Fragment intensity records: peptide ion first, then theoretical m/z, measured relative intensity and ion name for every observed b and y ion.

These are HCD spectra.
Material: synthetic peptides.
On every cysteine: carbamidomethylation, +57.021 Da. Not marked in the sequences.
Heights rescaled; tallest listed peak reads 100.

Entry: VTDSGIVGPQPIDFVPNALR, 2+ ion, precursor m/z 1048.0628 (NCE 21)
mz:1423.769, rel:100, annotation:y(13)
mz:570.336, rel:97, annotation:y(5)
mz:672.356, rel:69, annotation:b(7)
mz:573.288, rel:61, annotation:b(6)
mz:1366.748, rel:45, annotation:y(12)
mz:1141.636, rel:35, annotation:y(10)
mz:1522.838, rel:34, annotation:y(14)
mz:729.378, rel:32, annotation:b(8)
mz:1525.790, rel:28, annotation:b(15)
mz:761.922, rel:27, annotation:y(14)++
mz:954.489, rel:25, annotation:b(10)
mz:931.500, rel:22, annotation:y(8)
mz:712.388, rel:14, annotation:y(13)++
mz:669.404, rel:14, annotation:y(6)
mz:1164.626, rel:11, annotation:b(12)
mz:816.473, rel:11, annotation:y(7)
mz:175.119, rel:11, annotation:y(1)
mz:460.204, rel:9, annotation:b(5)
mz:890.491, rel:8, annotation:y(17)++
mz:288.203, rel:7, annotation:y(2)
mz:1426.721, rel:6, annotation:b(14)
mz:818.464, rel:6, annotation:y(15)++
mz:846.975, rel:5, annotation:y(16)++
mz:683.878, rel:5, annotation:y(12)++
mz:1279.653, rel:3, annotation:b(13)
mz:359.240, rel:3, annotation:y(3)
mz:948.005, rel:3, annotation:y(18)++
mz:1269.695, rel:2, annotation:y(11)

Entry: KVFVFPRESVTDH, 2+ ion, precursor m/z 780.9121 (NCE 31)
mz:156.077, rel:100, annotation:y(1)
mz:667.330, rel:72, annotation:y(11)++
mz:1333.654, rel:58, annotation:y(11)
mz:940.448, rel:55, annotation:y(8)
mz:1087.517, rel:52, annotation:y(9)
mz:1405.747, rel:51, annotation:b(12)
mz:703.377, rel:30, annotation:b(12)++
mz:1186.585, rel:29, annotation:y(10)
mz:716.865, rel:28, annotation:y(12)++
mz:271.104, rel:26, annotation:y(2)
mz:372.151, rel:18, annotation:y(3)
mz:474.307, rel:18, annotation:b(4)
mz:621.376, rel:13, annotation:b(5)
mz:1432.722, rel:13, annotation:y(12)
mz:375.239, rel:13, annotation:b(3)
mz:228.171, rel:11, annotation:b(2)
mz:1189.673, rel:10, annotation:b(10)
mz:1290.720, rel:10, annotation:b(11)
mz:544.262, rel:8, annotation:y(9)++
mz:593.796, rel:5, annotation:y(10)++
mz:1090.604, rel:4, annotation:b(9)
mz:843.396, rel:4, annotation:y(7)
mz:558.252, rel:4, annotation:y(5)
mz:1003.572, rel:3, annotation:b(8)
mz:687.294, rel:3, annotation:y(6)
mz:645.864, rel:2, annotation:b(11)++

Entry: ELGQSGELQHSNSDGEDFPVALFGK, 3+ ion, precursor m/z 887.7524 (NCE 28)
mz:1117.522, rel:100, annotation:y(21)++
mz:731.445, rel:84, annotation:y(7)
mz:1210.062, rel:65, annotation:y(23)++
mz:1074.006, rel:50, annotation:y(20)++
mz:351.203, rel:41, annotation:y(3)
mz:878.513, rel:36, annotation:y(8)
mz:993.540, rel:29, annotation:y(9)
mz:535.324, rel:27, annotation:y(5)
mz:860.402, rel:24, annotation:y(16)++
mz:243.134, rel:24, annotation:b(2)
mz:204.134, rel:23, annotation:y(2)
mz:1179.604, rel:22, annotation:y(11)
mz:464.287, rel:21, annotation:y(4)
mz:366.226, rel:21, annotation:y(7)++
mz:980.974, rel:20, annotation:y(18)++
mz:1045.495, rel:15, annotation:y(19)++
mz:924.432, rel:14, annotation:y(17)++
mz:515.246, rel:10, annotation:b(5)
mz:268.166, rel:10, annotation:y(5)++
mz:1294.631, rel:10, annotation:y(12)
mz:1381.663, rel:9, annotation:y(13)
mz:428.214, rel:8, annotation:b(4)
mz:892.372, rel:7, annotation:b(17)++
mz:147.113, rel:6, annotation:y(1)
mz:1122.583, rel:6, annotation:y(10)
mz:1181.551, rel:6, annotation:y(22)++
mz:1582.738, rel:5, annotation:y(15)
mz:634.392, rel:5, annotation:y(6)
mz:965.906, rel:5, annotation:b(18)++
mz:439.760, rel:4, annotation:y(8)++
mz:741.826, rel:4, annotation:b(14)++
mz:300.155, rel:4, annotation:b(3)
mz:701.310, rel:3, annotation:b(7)
mz:1079.512, rel:3, annotation:b(10)

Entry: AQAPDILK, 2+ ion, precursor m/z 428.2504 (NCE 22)
mz:656.398, rel:100, annotation:y(6)
mz:200.103, rel:55, annotation:b(2)
mz:585.361, rel:35, annotation:y(5)
mz:271.140, rel:14, annotation:b(3)
mz:392.732, rel:5, annotation:y(7)++
mz:293.184, rel:3, annotation:y(5)++
mz:373.281, rel:3, annotation:y(3)
mz:260.197, rel:2, annotation:y(2)
mz:147.113, rel:2, annotation:y(1)
mz:488.308, rel:1, annotation:y(4)
mz:784.456, rel:1, annotation:y(7)
mz:328.703, rel:1, annotation:y(6)++
mz:709.388, rel:1, annotation:b(7)
mz:596.304, rel:1, annotation:b(6)
mz:483.220, rel:1, annotation:b(5)

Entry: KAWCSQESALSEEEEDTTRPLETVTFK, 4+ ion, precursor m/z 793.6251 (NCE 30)
mz:1005.979, rel:100, annotation:y(17)++
mz:897.941, rel:52, annotation:y(15)++
mz:1048.452, rel:45, annotation:b(9)
mz:962.463, rel:33, annotation:y(16)++
mz:833.420, rel:33, annotation:y(14)++
mz:1062.521, rel:26, annotation:y(18)++
mz:768.899, rel:22, annotation:y(13)++
mz:395.229, rel:17, annotation:y(3)
mz:890.383, rel:13, annotation:b(7)
mz:294.181, rel:13, annotation:y(2)
mz:704.378, rel:12, annotation:y(12)++
mz:147.113, rel:11, annotation:y(1)
mz:977.415, rel:10, annotation:b(8)
mz:1161.536, rel:10, annotation:b(10)
mz:646.864, rel:9, annotation:y(11)++
mz:934.524, rel:8, annotation:y(8)
mz:1098.039, rel:8, annotation:y(19)++
mz:761.340, rel:8, annotation:b(6)
mz:386.219, rel:8, annotation:b(3)
mz:489.211, rel:7, annotation:b(8)++
mz:1141.555, rel:7, annotation:y(20)++
mz:546.249, rel:7, annotation:b(4)
mz:624.788, rel:6, annotation:b(11)++
mz:524.729, rel:6, annotation:b(9)++
mz:595.345, rel:5, annotation:y(5)
mz:633.281, rel:4, annotation:b(5)
mz:445.695, rel:4, annotation:b(7)++
mz:596.340, rel:4, annotation:y(10)++
mz:724.388, rel:3, annotation:y(6)
mz:1248.568, rel:2, annotation:b(11)
mz:581.271, rel:2, annotation:b(10)++
mz:1206.077, rel:2, annotation:y(21)++
mz:494.297, rel:1, annotation:y(4)
mz:200.139, rel:1, annotation:b(2)
mz:467.766, rel:1, annotation:y(8)++
mz:732.362, rel:1, annotation:y(19)+++

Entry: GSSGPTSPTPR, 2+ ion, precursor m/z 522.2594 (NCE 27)
mz:470.272, rel:100, annotation:y(4)
mz:378.206, rel:90, annotation:y(7)++
mz:755.405, rel:69, annotation:y(7)
mz:557.304, rel:45, annotation:y(5)
mz:812.426, rel:26, annotation:y(8)
mz:450.233, rel:24, annotation:y(9)++
mz:406.717, rel:23, annotation:y(8)++
mz:658.352, rel:22, annotation:y(6)
mz:272.172, rel:16, annotation:y(2)
mz:899.458, rel:11, annotation:y(9)
mz:145.061, rel:9, annotation:b(2)
mz:574.247, rel:8, annotation:b(7)
mz:289.114, rel:8, annotation:b(4)
mz:772.347, rel:3, annotation:b(9)
mz:487.215, rel:3, annotation:b(6)
mz:175.119, rel:3, annotation:y(1)
mz:493.749, rel:2, annotation:y(10)++

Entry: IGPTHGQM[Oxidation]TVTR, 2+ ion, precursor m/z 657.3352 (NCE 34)
mz:600.793, rel:100, annotation:y(11)++
mz:473.232, rel:65, annotation:y(8)++
mz:572.282, rel:63, annotation:y(10)++
mz:808.398, rel:42, annotation:y(7)
mz:506.272, rel:18, annotation:b(5)
mz:945.457, rel:17, annotation:y(8)
mz:175.119, rel:15, annotation:y(1)
mz:171.113, rel:10, annotation:b(2)
mz:563.294, rel:10, annotation:b(6)
mz:523.756, rel:10, annotation:y(9)++
mz:276.167, rel:7, annotation:y(2)
mz:1046.505, rel:7, annotation:y(9)
mz:476.283, rel:7, annotation:y(4)
mz:751.377, rel:6, annotation:y(6)
mz:623.318, rel:5, annotation:y(5)
mz:375.235, rel:5, annotation:y(3)
mz:691.352, rel:3, annotation:b(7)
mz:519.755, rel:2, annotation:b(10)++
mz:369.213, rel:2, annotation:b(4)
mz:1143.557, rel:2, annotation:y(10)
mz:268.166, rel:2, annotation:b(3)
mz:1200.579, rel:1, annotation:y(11)
mz:1038.504, rel:1, annotation:b(10)
mz:570.279, rel:1, annotation:b(11)++
mz:470.221, rel:1, annotation:b(9)++
mz:939.435, rel:1, annotation:b(9)
mz:838.388, rel:1, annotation:b(8)
mz:1139.551, rel:1, annotation:b(11)

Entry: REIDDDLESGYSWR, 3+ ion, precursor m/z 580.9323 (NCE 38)
mz:744.316, rel:100, annotation:b(6)
mz:755.347, rel:38, annotation:y(6)
mz:668.315, rel:20, annotation:y(5)
mz:448.230, rel:18, annotation:y(3)
mz:629.289, rel:17, annotation:b(5)
mz:857.400, rel:15, annotation:b(7)
mz:514.262, rel:14, annotation:b(4)
mz:884.390, rel:12, annotation:y(7)
mz:175.119, rel:12, annotation:y(1)
mz:611.294, rel:11, annotation:y(4)
mz:361.198, rel:6, annotation:y(2)
mz:399.235, rel:5, annotation:b(3)
mz:986.443, rel:4, annotation:b(8)
mz:286.151, rel:3, annotation:b(2)
mz:306.150, rel:1, annotation:y(4)++
mz:1130.496, rel:1, annotation:b(10)
mz:1112.501, rel:1, annotation:y(9)
mz:997.474, rel:1, annotation:y(8)
mz:1073.475, rel:1, annotation:b(9)
mz:372.662, rel:1, annotation:b(6)++
mz:315.148, rel:1, annotation:b(5)++

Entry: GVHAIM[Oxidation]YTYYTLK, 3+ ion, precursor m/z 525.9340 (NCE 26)
mz:687.371, rel:100, annotation:y(5)
mz:788.419, rel:52, annotation:y(6)
mz:625.313, rel:47, annotation:b(6)
mz:524.308, rel:44, annotation:y(4)
mz:445.215, rel:38, annotation:b(8)++
mz:147.113, rel:35, annotation:y(1)
mz:951.482, rel:29, annotation:y(7)
mz:394.692, rel:20, annotation:b(7)++
mz:478.277, rel:20, annotation:b(5)
mz:313.160, rel:18, annotation:b(6)++
mz:361.245, rel:14, annotation:y(3)
mz:365.193, rel:13, annotation:b(4)
mz:260.197, rel:10, annotation:y(2)
mz:344.189, rel:9, annotation:y(5)++
mz:157.097, rel:9, annotation:b(2)
mz:294.156, rel:7, annotation:b(3)
mz:606.305, rel:7, annotation:y(9)++
mz:889.424, rel:7, annotation:b(8)
mz:710.352, rel:6, annotation:y(11)++
mz:641.823, rel:5, annotation:y(10)++

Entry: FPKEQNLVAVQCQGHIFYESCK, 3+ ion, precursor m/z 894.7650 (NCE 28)
mz:833.350, rel:100, annotation:y(6)
mz:1155.536, rel:80, annotation:y(19)++
mz:863.887, rel:74, annotation:y(14)++
mz:913.422, rel:61, annotation:y(15)++
mz:1027.557, rel:57, annotation:b(9)
mz:1091.014, rel:55, annotation:y(18)++
mz:686.281, rel:53, annotation:y(5)
mz:1219.583, rel:51, annotation:y(20)++
mz:147.113, rel:48, annotation:y(1)
mz:307.143, rel:47, annotation:y(2)
mz:828.369, rel:45, annotation:y(13)++
mz:946.434, rel:44, annotation:y(7)
mz:868.930, rel:44, annotation:b(15)++
mz:999.007, rel:40, annotation:b(17)++
mz:1083.493, rel:40, annotation:y(8)
mz:502.266, rel:39, annotation:b(4)
mz:956.520, rel:38, annotation:b(8)
mz:245.128, rel:38, annotation:b(2)
mz:394.175, rel:37, annotation:y(3)
mz:1140.514, rel:34, annotation:y(9)
mz:1428.604, rel:31, annotation:y(11)